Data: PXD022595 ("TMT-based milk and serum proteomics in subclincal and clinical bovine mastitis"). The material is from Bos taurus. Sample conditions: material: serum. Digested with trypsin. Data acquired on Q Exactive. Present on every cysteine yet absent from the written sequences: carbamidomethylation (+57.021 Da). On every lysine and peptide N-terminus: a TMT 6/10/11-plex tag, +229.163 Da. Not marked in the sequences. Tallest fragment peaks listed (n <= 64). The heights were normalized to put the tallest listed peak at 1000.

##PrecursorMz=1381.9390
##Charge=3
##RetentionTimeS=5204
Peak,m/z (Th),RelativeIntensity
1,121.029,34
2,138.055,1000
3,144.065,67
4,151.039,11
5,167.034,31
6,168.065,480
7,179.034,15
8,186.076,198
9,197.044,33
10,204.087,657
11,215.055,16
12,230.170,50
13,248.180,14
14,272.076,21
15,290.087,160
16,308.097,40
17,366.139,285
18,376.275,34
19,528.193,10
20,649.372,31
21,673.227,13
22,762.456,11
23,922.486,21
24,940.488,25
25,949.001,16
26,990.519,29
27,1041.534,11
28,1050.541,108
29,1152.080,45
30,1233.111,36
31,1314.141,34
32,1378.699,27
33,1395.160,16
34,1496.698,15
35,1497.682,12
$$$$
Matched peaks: {"y1 +K": 376.275, "y4 +GSE": 649.372, "y5 +I": 762.456, "y6 +C": 922.486, "oxonium HexNAc fragment": 138.055, "oxonium HexNAc fragment": 144.065, "oxonium HexNAc-2H2O": 168.065, "oxonium HexNAc-H2O": 186.076, "oxonium HexNAc": 204.087, "oxonium HexHexNAc": 366.139, "oxonium Hex2HexNAc": 528.193, "Y0²⁺": 949.001, "Y1²⁺": 1050.541, "Y2²⁺": 1152.080, "Y3²⁺": 1233.111, "Y4²⁺": 1314.141, "Y5²⁺": 1395.160, "cleaved tag": 230.170}
Top candidate: NSSLCALCIGSEK, glycosylated (about 2247 Da of glycan, composition uncertain)
Conf.: probable
Lower-ranked matches: none found
Precursor neutral mass: 4142.795 Da